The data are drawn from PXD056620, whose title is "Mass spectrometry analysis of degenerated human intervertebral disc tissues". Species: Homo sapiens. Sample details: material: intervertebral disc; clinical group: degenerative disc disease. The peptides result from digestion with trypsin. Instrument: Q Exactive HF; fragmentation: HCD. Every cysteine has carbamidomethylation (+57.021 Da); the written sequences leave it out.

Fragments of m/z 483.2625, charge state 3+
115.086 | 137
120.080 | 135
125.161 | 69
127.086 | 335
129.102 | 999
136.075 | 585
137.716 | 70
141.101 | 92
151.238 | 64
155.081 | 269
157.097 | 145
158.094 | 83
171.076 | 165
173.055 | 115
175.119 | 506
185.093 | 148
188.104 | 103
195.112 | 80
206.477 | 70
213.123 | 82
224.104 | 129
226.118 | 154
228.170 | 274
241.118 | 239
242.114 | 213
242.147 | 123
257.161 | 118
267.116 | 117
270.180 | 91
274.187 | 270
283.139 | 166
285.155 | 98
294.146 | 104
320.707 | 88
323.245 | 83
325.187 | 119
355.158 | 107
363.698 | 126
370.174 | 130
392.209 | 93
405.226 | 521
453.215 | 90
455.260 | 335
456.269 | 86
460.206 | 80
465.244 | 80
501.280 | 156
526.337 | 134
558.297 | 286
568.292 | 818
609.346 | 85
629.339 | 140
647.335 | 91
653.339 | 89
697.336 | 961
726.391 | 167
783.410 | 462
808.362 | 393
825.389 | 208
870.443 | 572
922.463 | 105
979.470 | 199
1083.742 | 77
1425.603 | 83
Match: VKIQGPQEYMVR, very strong
Mods: none
Formula: C64H106N18O18S
Bond coverage: 9 of 11
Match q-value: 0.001
Taxon: Homo sapiens
Neutral mass: 1446.766 Da
Annotation:
115.086 | 137 <?>
120.080 | 135 <?>
125.161 | 69 <?>
127.086 | 335 <int GP-CO>
129.102 | 999 <?>
136.075 | 585 <immonium Y>
137.716 | 70 <?>
141.101 | 92 <?>
151.238 | 64 <?>
155.081 | 269 <int GP>
157.097 | 145 <?>
158.094 | 83 <y1-NH3>
171.076 | 165 <?>
173.055 | 115 <?>
175.119 | 506 <y1>
185.093 | 148 <?>
188.104 | 103 <?>
195.112 | 80 <?>
206.477 | 70 <?>
213.123 | 82 <?>
224.104 | 129 <?>
226.118 | 154 <int PQ>
228.170 | 274 <b2>
241.118 | 239 <?>
242.114 | 213 <?>
242.147 | 123 <?>
257.161 | 118 <y2-NH3>
267.116 | 117 <?>
270.180 | 91 <?>
274.187 | 270 <y2>
283.139 | 166 <int QGP>
285.155 | 98 <?>
294.146 | 104 <?>
320.707 | 88 <?>
323.245 | 83 <b3-H2O>
325.187 | 119 <?>
355.158 | 107 <int PQE>
363.698 | 126 <?>
370.174 | 130 <?>
392.209 | 93 <?>
405.226 | 521 <y3>
453.215 | 90 <y7-NH3++>
455.260 | 335 <?>
456.269 | 86 <?>
460.206 | 80 <?>
465.244 | 80 <?>
501.280 | 156 <?>
526.337 | 134 <b5>
558.297 | 286 <?>
568.292 | 818 <y4>
609.346 | 85 <?>
629.339 | 140 <?>
647.335 | 91 <?>
653.339 | 89 <?>
697.336 | 961 <y5>
726.391 | 167 <?>
783.410 | 462 <?>
808.362 | 393 <y6-NH3>
825.389 | 208 <y6>
870.443 | 572 <?>
922.463 | 105 <y7>
979.470 | 199 <y8>
1083.742 | 77 <?>
1425.603 | 83 <?>